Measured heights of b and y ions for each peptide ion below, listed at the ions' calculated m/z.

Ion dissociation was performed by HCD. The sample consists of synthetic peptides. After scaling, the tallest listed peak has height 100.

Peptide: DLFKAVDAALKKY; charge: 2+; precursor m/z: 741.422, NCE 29
(182.081, 2) = y1
(229.118, 38) = b2
(310.176, 94) = y2
(376.187, 16) = b3
(430.729, 1) = b8 2+
(438.271, 32) = y3
(466.248, 1) = b9 2+
(489.785, 1) = y9 2+
(504.282, 8) = b4
(551.355, 9) = y4
(553.832, 26) = y10 2+
(575.319, 29) = b5
(586.837, 1) = b11 2+
(622.392, 5) = y5
(627.366, 40) = y11 2+
(650.885, 100) = b12 2+
(674.387, 19) = b6
(683.908, 16) = y12 2+
(693.429, 25) = y6
(789.414, 24) = b7
(808.456, 17) = y7
(860.451, 7) = b8
(907.525, 21) = y8
(931.488, 18) = b9
(978.562, 42) = y9
(1044.572, 31) = b10
(1106.657, 17) = y10
(1172.667, 18) = b11
(1253.725, 4) = y11

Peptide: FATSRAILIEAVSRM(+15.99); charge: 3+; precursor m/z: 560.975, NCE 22
(166.053, 23) = y1
(219.113, 18) = b2
(254.631, 8) = y4 2+
(282.150, 3) = b5 2+
(290.150, 9) = y5 2+
(317.669, 2) = b6 2+
(320.160, 2) = b3
(322.154, 10) = y2
(354.671, 16) = y6 2+
(374.211, 14) = b7 2+
(409.186, 62) = y3
(411.213, 31) = y7 2+
(430.753, 53) = b8 2+
(467.755, 6) = y8 2+
(487.295, 41) = b9 2+
(508.255, 70) = y4
(551.816, 64) = b10 2+
(563.294, 1) = b5
(579.292, 95) = y5
(587.335, 38) = b11 2+
(634.331, 5) = b6
(636.869, 7) = b12 2+
(637.866, 2) = y11 2+
(680.385, 2) = b13 2+
(681.382, 6) = y12 2+
(708.334, 100) = y6
(731.906, 55) = y13 2+
(747.415, 33) = b7
(758.436, 32) = b14 2+
(767.424, 11) = y14 2+
(821.419, 22) = y7
(860.499, 77) = b8
(934.503, 6) = y8
(973.583, 26) = b9
(1102.625, 6) = b10
(1173.663, 5) = b11

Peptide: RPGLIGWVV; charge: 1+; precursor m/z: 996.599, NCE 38
(254.161, 88) = b2
(424.267, 67) = b4
(594.372, 50) = b6
(780.452, 61) = b7
(879.520, 100) = b8

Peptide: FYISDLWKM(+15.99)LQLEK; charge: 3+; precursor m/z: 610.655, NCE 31
(147.113, 16) = y1
(276.155, 6) = y2
(311.139, 34) = b2
(389.239, 10) = y3
(517.298, 4) = y4
(546.299, 6) = y8 2+
(602.842, 13) = y9 2+
(630.382, 5) = y5
(660.355, 12) = y10 2+
(703.871, 48) = y11 2+
(760.413, 100) = y12 2+
(777.417, 16) = y6
(841.945, 30) = y13 2+
(842.426, 22) = b13 2+
(905.512, 17) = y7
(1091.592, 16) = y8

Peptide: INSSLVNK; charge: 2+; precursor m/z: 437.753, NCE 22
(147.113, 3) = y1
(228.134, 38) = b2
(261.156, 11) = y2
(315.166, 5) = b3
(360.224, 9) = y3
(381.211, 4) = y7 2+
(402.198, 1) = b4
(473.308, 9) = y4
(515.282, 1) = b5
(560.340, 13) = y5
(614.351, 1) = b6
(647.372, 100) = y6
(761.415, 74) = y7

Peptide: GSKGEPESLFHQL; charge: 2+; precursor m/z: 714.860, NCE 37
(132.102, 8) = y1
(145.061, 4) = b2
(260.160, 27) = y2
(273.156, 13) = b3
(330.177, 34) = b4
(343.161, 2) = b7 2+
(397.219, 100) = y3
(459.220, 57) = b5
(544.288, 27) = y4
(556.273, 16) = b6
(585.283, 4) = b11 2+
(657.372, 3) = y5
(685.315, 3) = b7
(744.404, 13) = y6
(772.347, 3) = b8
(873.446, 4) = y7
(885.431, 13) = b9
(970.499, 62) = y8
(1032.500, 19) = b10
(1156.563, 16) = y10
(1169.559, 8) = b11

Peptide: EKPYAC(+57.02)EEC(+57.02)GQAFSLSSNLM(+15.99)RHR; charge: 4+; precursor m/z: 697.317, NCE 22
(258.145, 5) = b2
(439.689, 6) = b7 2+
(455.235, 3) = y11 3+
(465.240, 3) = y7 2+
(504.211, 8) = b8 2+
(508.756, 11) = y8 2+
(518.261, 3) = b4
(540.607, 4) = y14 3+
(565.298, 15) = y9 2+
(584.226, 11) = b9 2+
(589.298, 9) = b5
(593.951, 22) = y15 3+
(608.814, 46) = y10 2+
(636.965, 4) = y16 3+
(676.766, 16) = b11 2+
(679.979, 3) = y17 3+
(682.349, 95) = y11 2+
(712.284, 17) = b12 2+
(717.867, 100) = y12 2+
(733.323, 12) = y18 3+
(749.329, 5) = b6
(757.002, 5) = y19 3+
(781.896, 19) = y13 2+
(810.407, 49) = y14 2+
(843.707, 43) = y21 3+
(878.371, 4) = b7
(890.422, 39) = y15 2+
(954.944, 12) = y16 2+
(1007.414, 8) = b8
(1019.465, 6) = y17 2+